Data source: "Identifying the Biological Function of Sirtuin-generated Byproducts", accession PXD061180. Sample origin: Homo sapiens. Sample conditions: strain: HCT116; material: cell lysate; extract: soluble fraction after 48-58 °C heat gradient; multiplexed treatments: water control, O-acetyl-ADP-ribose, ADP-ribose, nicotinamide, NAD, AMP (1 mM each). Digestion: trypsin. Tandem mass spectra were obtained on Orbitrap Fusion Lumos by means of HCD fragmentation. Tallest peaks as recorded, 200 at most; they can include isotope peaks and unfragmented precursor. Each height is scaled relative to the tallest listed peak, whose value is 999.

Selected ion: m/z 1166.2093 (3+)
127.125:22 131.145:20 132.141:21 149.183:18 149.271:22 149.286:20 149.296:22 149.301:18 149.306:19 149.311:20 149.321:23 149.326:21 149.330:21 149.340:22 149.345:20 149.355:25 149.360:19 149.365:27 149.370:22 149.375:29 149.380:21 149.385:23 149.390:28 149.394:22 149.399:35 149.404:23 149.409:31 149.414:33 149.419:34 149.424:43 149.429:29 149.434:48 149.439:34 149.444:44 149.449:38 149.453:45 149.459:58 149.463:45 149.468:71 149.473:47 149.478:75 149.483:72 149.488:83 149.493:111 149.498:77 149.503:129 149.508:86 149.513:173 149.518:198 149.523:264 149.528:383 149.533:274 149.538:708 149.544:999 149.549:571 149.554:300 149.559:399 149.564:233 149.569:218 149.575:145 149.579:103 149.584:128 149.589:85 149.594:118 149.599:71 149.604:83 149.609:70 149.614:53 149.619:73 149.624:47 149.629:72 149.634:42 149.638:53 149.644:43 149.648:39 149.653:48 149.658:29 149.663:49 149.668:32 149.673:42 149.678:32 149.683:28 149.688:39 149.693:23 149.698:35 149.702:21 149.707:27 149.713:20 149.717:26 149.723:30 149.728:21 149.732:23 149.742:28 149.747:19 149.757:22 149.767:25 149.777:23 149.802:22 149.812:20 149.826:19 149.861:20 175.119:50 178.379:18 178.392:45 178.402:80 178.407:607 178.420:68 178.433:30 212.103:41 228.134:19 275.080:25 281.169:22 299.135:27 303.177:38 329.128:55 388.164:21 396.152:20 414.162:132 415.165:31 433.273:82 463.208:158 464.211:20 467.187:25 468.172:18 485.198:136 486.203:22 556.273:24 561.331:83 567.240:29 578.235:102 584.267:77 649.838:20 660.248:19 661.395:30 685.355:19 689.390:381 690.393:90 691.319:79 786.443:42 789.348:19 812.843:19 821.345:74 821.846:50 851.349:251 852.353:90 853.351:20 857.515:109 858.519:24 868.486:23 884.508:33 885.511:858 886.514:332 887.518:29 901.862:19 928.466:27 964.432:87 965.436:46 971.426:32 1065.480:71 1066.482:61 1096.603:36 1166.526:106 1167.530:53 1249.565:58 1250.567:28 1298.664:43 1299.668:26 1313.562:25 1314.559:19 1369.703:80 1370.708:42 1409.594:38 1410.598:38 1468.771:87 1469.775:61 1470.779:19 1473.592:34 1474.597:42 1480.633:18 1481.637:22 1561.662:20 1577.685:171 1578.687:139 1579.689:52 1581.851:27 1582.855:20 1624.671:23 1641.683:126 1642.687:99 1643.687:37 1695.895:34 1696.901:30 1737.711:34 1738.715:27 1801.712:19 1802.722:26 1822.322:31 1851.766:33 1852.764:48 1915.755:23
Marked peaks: [(885.511, "b5"), (689.390, "b3"), (886.514, "b5 iso1"), (851.349, "y6"), (1577.685, "y13-64"), (463.208, "y3"), (1578.687, "y13-64 iso1"), (485.198, "internal-PNSDA"), (414.162, "internal-PNSD"), (1641.683, "y13"), (857.515, "a5"), (578.235, "y4"), (1642.687, "y13 iso1"), (852.353, "y6 iso1"), (690.393, "b3 iso1"), (964.432, "y7"), (1468.771, "b11"), (561.331, "b2"), (433.273, "b1"), (1369.703, "b10"), (691.319, "y5"), (584.267, "internal-PNSDAV"), (821.345, "y13^2+"), (1065.480, "y8"), (1469.775, "b11 iso1"), (1066.482, "y8 iso1"), (1249.565, "y10-64"), (329.128, "internal-C[+57.0215]PA"), (1579.689, "y13-64 iso2"), (175.119, "y1"), (821.846, "y13^2+ iso1"), (1852.764, "y15-64 iso1"), (965.436, "y7 iso1"), (1298.664, "b9"), (786.443, "b4"), (1474.597, "y11 iso1"), (1370.708, "b10 iso1"), (1409.594, "y11-64"), (1410.598, "y11-64 iso1"), (303.177, "y2"), (1643.687, "y13 iso2"), (1096.603, "b7"), (1695.895, "b13"), (1737.711, "y14-64"), (1473.592, "y11"), (1851.766, "y15-64"), (415.165, "internal-PNSD iso1"), (661.395, "a3"), (1696.901, "b13 iso1"), (887.518, "b5 iso2"), (1250.567, "y10-64 iso1"), (1581.851, "b12"), (299.135, "internal-PNS"), (1738.715, "y14-64 iso1"), (1299.668, "b9 iso1"), (1802.722, "y14 iso1"), (1313.562, "y10"), (858.519, "a5 iso1"), (868.486, "b5-17"), (1915.755, "y15"), (1624.671, "y13-17"), (486.203, "internal-PNSDA iso1"), (127.125, "tag reporter"), (1481.637, "y12-64 iso1"), (132.141, "tag reporter"), (388.164, "internal-LNC[+57.0215]"), (131.145, "tag reporter"), (464.211, "y3 iso1"), (853.351, "y6 iso2"), (1582.855, "b12 iso1"), (1314.559, "y10 iso1"), (1470.779, "b11 iso2"), (1801.712, "y14"), (789.348, "y13-64^2+"), (1480.633, "y12-64")]
First choice: [+304.2071]-QQQPVPNSDAVLNC[+57.0215]PAC[+57.0215]M[+15.9949]TTLC[+57.0215]LDC[+57.0215]QR
Certainty: 99%
Monoisotopic mass: 3495.5998 Da
Error: +1.8 ppm
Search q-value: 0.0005
Taxon: Homo sapiens